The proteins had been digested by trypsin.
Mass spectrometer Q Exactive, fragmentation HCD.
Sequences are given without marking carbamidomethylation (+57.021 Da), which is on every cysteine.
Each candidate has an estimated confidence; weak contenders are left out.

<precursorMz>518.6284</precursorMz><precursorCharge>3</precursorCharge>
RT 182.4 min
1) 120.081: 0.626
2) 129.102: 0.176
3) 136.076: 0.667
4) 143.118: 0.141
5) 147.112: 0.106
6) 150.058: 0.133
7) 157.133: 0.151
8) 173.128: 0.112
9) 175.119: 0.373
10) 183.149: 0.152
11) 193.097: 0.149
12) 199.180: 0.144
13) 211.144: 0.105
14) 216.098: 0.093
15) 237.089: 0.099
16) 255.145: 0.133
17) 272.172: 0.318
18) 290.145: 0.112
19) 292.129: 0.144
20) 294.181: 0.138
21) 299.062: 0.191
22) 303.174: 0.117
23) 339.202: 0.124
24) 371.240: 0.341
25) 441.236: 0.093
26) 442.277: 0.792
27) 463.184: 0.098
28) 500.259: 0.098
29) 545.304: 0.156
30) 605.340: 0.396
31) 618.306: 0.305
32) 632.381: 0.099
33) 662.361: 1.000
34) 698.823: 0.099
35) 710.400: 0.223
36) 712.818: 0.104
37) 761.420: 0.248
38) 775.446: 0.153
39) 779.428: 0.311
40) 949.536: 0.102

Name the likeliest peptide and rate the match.
- QPIPLTELGYAVPR (confidence 0.99)

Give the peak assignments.
mz,ion
662.36,y6
442.28,y4
136.08,Y immonium
605.34,y5
175.12,y1
371.24,y3
272.17,y2
779.43,b7
761.42,b7-H2O
775.45,y7
183.15,internal PI-CO
292.13,internal GYA
255.15,y2-NH3
339.20,b3
303.17,y5++
211.14,internal PI
949.54,b9
632.38,b6-H2O
441.24,internal PLTE

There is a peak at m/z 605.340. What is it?
You are looking at y5 at m/z 605.340, which corresponds to the last 5 residues (YAVPR), charge 1+.

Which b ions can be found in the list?
b3, b7 and b9.